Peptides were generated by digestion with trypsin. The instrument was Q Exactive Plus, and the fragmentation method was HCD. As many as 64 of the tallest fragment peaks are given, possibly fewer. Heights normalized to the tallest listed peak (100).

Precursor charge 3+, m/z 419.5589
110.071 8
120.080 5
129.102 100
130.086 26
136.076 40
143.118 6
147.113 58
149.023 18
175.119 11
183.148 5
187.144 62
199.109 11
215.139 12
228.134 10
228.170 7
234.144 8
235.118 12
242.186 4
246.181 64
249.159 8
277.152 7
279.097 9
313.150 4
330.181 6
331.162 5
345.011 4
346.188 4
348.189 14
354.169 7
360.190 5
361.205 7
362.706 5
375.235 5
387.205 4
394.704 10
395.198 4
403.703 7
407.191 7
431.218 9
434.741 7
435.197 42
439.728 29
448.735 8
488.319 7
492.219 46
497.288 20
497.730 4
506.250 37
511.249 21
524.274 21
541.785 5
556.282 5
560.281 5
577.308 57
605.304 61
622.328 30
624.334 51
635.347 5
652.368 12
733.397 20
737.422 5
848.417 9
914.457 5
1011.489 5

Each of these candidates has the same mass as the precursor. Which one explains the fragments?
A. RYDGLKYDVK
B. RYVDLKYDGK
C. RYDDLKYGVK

Which one? A, RYDGLKYDVK. The number of matched b and y ions is 12 for A, 1 for B and 5 for C.

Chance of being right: 0.99
Labelled peaks: 147.113 y1 +K; 246.181 y2 +V; 361.205 y3 +D; 524.274 y4 +Y; 652.368 y5 +K; 435.197 b3 +RYD; 492.219 b4 +G; 605.304 b5 +L; 733.397 b6 +K; 448.735 b7++ +Y; 1011.489 b8 +D; 506.250 b8++; 129.102 y1-H2O; 130.086 y1-NH3; 228.170 y2-H2O; 541.785 y9-H2O++; 439.728 b7-H2O++; 497.730 b8-NH3++; 577.308 a5; 242.186 int LK; 279.097 int YD; 407.191 int KYD; 136.076 imm(Y)